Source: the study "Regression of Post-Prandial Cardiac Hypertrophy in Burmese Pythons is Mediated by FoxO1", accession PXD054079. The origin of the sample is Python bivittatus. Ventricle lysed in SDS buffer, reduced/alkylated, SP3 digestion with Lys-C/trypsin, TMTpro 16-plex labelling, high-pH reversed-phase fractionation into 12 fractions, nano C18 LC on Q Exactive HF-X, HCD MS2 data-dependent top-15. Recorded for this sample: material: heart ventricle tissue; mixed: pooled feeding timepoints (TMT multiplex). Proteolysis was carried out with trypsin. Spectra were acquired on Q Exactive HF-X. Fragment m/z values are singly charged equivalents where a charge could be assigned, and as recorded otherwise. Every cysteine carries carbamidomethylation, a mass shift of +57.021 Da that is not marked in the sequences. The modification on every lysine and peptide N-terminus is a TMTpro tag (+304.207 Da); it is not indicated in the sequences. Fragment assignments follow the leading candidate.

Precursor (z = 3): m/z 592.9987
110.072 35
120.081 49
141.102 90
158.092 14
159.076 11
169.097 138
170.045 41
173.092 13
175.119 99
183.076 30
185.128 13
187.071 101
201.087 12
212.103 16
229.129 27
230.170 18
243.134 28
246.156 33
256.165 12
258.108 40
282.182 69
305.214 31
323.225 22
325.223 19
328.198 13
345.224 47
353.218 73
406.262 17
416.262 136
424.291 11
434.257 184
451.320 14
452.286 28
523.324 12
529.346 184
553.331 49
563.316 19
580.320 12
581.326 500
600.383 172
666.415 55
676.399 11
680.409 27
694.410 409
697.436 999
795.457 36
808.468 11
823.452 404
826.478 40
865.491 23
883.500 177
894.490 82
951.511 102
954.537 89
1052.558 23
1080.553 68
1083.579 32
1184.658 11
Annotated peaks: 175.12: y1+ | 246.16: y2+ | 345.22: y3+ | 416.26: y4+ | 529.35: y5+ | 600.38: y6+ | 697.44: y7+ | 826.48: y8+ | 883.50: y9+ | 954.54: y10+ | 1083.58: y11+ | 434.26: b1+ | 581.33: b2+ | 694.41: b3+ | 823.45: b4+ | 894.49: b5+ | 951.51: b6+ | 1080.55: b7+ | 158.09: y1-NH3+ | 229.13: y2-NH3+ | 328.20: y3-NH3+ | 680.41: y7-NH3+ | 808.47: y8-H2O+ | 865.49: y9-H2O+ | 563.32: b2-H2O+ | 676.40: b3-H2O+ | 406.26: a1+ | 553.33: a2+ | 666.42: a3+ | 795.46: a4+ | 1052.56: a7+ | 141.10: int PA-CO | 159.08: int GE-CO | 169.10: int PA | 173.09: int EA-CO | 183.08: int EA-H2O | 185.13: int AL | 187.07: int GE | 201.09: int EA | 243.13: int LE | 256.17: int ALA | 258.11: int EAG | 282.18: int PAL | 353.22: int PALA | 452.29: int PALAV | 523.32: int PALAVA | 120.08: Imm-F | 305.21: intact tag
Rank 1: EFLEAGEPALAVAR
Estimated probability: 99%
Molecular formula: C74[13C]7H130N18[15N]2O24
Mass error: +0.0 ppm
Cleavages seen: 13 of 13
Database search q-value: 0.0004
Source protein: Fumarylacetoacetate hydrolase domain-containing protein 2-like (LOC103058553, A0A9F2WFC6)
Protein positions: 76-89
Observed mass: 1775.974 Da